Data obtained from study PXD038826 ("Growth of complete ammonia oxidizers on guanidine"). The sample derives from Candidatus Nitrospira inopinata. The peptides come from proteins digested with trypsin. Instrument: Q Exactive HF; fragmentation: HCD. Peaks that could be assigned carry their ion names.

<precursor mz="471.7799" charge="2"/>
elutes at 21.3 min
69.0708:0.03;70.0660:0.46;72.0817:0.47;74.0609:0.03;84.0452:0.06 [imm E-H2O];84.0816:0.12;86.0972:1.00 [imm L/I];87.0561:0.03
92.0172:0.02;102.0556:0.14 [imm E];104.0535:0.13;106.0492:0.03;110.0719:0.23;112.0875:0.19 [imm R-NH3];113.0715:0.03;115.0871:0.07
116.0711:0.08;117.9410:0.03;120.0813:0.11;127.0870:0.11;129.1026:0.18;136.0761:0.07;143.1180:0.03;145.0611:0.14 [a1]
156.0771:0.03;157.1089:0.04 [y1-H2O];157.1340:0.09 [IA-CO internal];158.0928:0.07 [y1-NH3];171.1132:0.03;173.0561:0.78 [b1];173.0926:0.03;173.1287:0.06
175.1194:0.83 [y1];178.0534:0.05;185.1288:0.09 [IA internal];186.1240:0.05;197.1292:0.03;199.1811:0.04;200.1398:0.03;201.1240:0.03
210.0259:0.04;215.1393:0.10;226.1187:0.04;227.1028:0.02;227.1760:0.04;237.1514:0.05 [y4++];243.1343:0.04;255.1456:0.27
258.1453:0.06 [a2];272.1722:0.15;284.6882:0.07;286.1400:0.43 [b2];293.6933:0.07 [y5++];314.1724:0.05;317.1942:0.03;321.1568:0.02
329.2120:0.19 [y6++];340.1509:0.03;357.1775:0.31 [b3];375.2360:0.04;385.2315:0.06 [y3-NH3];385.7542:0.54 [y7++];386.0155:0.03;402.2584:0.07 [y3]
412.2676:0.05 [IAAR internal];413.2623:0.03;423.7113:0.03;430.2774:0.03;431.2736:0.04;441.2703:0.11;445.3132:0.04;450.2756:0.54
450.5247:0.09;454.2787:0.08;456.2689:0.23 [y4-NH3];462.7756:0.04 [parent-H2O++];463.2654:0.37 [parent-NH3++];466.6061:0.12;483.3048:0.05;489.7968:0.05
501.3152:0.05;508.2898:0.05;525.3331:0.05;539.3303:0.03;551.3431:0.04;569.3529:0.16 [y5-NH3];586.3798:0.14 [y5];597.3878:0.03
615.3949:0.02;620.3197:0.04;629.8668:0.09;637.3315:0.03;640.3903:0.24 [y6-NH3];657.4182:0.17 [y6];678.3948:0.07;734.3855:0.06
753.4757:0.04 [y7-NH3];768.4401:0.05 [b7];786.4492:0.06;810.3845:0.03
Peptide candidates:
* (carb)-EIAIAARR: fairly high
Calculated mass: 941.5407 Da; Precursor mass error: +4.9 ppm; Cleavages seen: 6 of 7; From protein: Putative Outer membrane efflux protein (NITINOP_0562, A0A0S4KV70); Location: 244-251; Observed mass: 941.545 Da